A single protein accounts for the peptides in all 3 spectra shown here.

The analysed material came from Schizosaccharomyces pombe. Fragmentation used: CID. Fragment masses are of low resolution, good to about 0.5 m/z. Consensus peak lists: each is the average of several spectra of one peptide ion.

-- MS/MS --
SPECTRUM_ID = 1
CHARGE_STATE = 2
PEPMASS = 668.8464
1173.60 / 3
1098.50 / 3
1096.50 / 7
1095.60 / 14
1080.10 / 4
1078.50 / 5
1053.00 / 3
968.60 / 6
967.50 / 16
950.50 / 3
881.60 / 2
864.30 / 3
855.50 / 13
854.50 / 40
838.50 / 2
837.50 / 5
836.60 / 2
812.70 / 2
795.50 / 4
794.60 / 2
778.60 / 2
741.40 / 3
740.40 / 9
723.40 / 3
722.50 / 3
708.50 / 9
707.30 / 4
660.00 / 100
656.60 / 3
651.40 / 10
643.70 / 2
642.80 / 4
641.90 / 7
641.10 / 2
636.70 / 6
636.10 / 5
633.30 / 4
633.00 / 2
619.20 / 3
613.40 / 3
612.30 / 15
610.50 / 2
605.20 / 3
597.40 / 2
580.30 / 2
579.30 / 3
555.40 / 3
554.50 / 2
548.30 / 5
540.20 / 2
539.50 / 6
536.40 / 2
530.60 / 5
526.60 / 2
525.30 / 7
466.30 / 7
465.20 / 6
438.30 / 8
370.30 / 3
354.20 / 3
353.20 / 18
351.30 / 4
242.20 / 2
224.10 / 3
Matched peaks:
351.30	y3 +FGK
438.30	y4 +S
525.30	y5 +S
612.30	y6 +S
740.40	y7 +Q
854.50	y8 +N
967.50	y9 +I
1095.60	y10 +Q
548.30	y10++
242.20	b2 +QL
370.30	b3 +Q
597.40	b5 +IN
837.50	y8-NH3
950.50	y9-NH3
224.10	b2-H2O
353.20	b3-NH3
466.30	b4-NH3
579.30	b5-H2O
708.50	b6-NH3
795.50	b7-NH3
1173.60	b11-NH3
660.00	precursor-H2O++
354.20	b3-NH3 M+1
613.40	y6 M+1
741.40	y7 M+1
838.50	y8-NH3 M+1
855.50	y8 M+1
1096.50	y10 M+1
Interpretation: QLQINQSSSFGK
Match probability: 99%

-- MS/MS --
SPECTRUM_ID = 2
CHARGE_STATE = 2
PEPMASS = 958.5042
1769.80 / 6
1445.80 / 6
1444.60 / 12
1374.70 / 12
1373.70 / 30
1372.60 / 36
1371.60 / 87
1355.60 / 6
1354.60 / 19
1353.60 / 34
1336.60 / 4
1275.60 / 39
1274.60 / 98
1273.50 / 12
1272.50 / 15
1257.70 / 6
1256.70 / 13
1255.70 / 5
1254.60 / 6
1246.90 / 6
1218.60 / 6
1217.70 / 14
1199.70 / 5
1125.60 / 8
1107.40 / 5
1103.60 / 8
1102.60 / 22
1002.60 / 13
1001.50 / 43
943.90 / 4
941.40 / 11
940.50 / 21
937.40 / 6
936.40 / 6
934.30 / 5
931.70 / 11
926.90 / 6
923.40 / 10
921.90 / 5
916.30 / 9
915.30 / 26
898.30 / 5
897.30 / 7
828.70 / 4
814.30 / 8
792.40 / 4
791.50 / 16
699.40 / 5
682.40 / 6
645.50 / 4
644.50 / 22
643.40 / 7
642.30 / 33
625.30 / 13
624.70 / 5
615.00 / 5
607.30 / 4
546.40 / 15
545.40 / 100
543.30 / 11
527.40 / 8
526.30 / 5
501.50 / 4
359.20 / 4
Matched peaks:
545.40	y5
644.50	y6 +V
791.50	y7 +F
1001.50	y9 +PI
501.50	y9++
1102.60	y10 +T
1217.70	y11 +D
1274.60	y12 +G
1444.60	y14 +AV
359.20	b3 +NED
543.30	b5 +LA
642.30	b6 +V
699.40	b7 +G
814.30	b8 +D
915.30	b9 +T
1125.60	b11 +PI
1272.50	b12 +F
1371.60	b13 +V
1769.80	b17
527.40	y5-H2O
1199.70	y11-H2O
1256.70	y12-H2O
526.30	b5-NH3
625.30	b6-NH3
682.40	b7-NH3
897.30	b9-H2O
1107.40	b11-H2O
1254.60	b12-H2O
1353.60	b13-H2O
546.40	y5 M+1
643.40	b6 M+1
645.50	y6 M+1
792.40	y7 M+1
916.30	b9 M+1
1002.60	y9 M+1
1103.60	y10 M+1
1218.60	y11 M+1
1255.70	b12-H2O M+1
1273.50	b12 M+1
1275.60	y12 M+1
1372.60	b13 M+1
Interpretation: NEDLAVGDTPIFVPTSLK
Match probability: 99%

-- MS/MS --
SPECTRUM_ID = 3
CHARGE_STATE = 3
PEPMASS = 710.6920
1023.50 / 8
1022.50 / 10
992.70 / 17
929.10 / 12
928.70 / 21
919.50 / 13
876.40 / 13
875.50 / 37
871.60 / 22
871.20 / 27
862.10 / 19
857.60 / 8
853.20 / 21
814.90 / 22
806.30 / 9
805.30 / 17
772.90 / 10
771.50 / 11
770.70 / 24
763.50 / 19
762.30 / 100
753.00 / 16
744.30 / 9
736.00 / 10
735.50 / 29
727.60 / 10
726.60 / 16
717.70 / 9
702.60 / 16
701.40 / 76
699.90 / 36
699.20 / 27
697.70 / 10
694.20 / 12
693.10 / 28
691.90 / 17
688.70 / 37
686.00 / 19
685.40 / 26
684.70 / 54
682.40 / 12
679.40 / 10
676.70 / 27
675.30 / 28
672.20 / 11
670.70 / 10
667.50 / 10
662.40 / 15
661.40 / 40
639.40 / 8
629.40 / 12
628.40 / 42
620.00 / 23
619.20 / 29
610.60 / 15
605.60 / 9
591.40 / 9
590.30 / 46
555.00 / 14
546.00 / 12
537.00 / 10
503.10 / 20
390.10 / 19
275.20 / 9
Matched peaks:
275.20	y2 +QK
390.10	y3 +D
590.30	y5 +SL
661.40	y6 +A
762.30	y7 +T
875.50	y8 +L
1022.50	y9 +F
682.40	b6
555.00	b10++
628.40	b11++ +F
684.70	b12++ +L
735.50	b13++ +T
871.20	b16++ +ASL
928.70	b17++ +D
992.70	b18++ +Q
591.40	y5 M+1
662.40	y6 M+1
876.40	y8 M+1
Interpretation: SASWHIPNQSFLTASLDQK
Match probability: 99%

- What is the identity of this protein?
  Ribosome biogenesis protein ytm1 (ytm1, Q9URY0).

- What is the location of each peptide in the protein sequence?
  NEDLAVGDTPIFVPTSLK (19-36), SASWHIPNQSFLTASLDQK (148-166), QLQINQSSSFGK (427-438).

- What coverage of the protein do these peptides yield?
  11% coverage, from 49 of 440 residues.